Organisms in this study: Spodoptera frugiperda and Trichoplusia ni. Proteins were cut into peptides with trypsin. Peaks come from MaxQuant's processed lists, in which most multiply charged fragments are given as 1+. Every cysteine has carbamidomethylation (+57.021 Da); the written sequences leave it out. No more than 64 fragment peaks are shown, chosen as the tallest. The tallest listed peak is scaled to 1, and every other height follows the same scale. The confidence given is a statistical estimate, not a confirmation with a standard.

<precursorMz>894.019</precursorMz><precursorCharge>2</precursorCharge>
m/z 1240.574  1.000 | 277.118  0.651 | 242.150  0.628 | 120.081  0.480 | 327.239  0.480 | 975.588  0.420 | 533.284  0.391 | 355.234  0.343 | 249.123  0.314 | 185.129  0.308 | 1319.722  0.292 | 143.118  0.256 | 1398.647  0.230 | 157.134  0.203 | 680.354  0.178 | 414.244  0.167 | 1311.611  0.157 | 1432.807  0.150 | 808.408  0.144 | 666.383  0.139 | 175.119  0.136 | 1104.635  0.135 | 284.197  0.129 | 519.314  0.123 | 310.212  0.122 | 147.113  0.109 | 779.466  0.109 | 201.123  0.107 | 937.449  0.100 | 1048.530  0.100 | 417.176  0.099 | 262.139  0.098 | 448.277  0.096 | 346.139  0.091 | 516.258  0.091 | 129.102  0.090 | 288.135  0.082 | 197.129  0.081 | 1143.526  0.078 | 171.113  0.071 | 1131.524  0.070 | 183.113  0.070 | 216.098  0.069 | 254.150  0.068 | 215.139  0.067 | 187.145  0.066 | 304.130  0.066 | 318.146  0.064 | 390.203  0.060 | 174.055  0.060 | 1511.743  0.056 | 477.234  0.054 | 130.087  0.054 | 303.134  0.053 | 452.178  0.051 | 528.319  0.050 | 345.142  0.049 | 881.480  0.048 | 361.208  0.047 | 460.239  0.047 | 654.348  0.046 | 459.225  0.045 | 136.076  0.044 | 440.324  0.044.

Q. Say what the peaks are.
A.
| m/z | ion |
|---|---|
| 147.113 | y1 |
| 448.277 | y4 |
| 519.314 | y5 |
| 666.383 | y6 |
| 779.466 | y7 |
| 975.588 | y9 |
| 1104.635 | y10 |
| 1319.722 | y12 |
| 1432.807 | y13 |
| 185.129 | b2 |
| 242.150 | b3 |
| 355.234 | b4 |
| 129.102 | y1-H2O |
| 130.087 | y1-NH3 |
| 157.134 | a2 |
| 327.239 | a4 |
| 284.197 | LGI internal |
| 310.212 | PVL internal |
| 345.142 | SQE internal |
| 528.319 | PVLFA internal |
| 120.081 | imm(F) |

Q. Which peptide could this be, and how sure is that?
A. ALGIISQEPVLFATTVK (99%)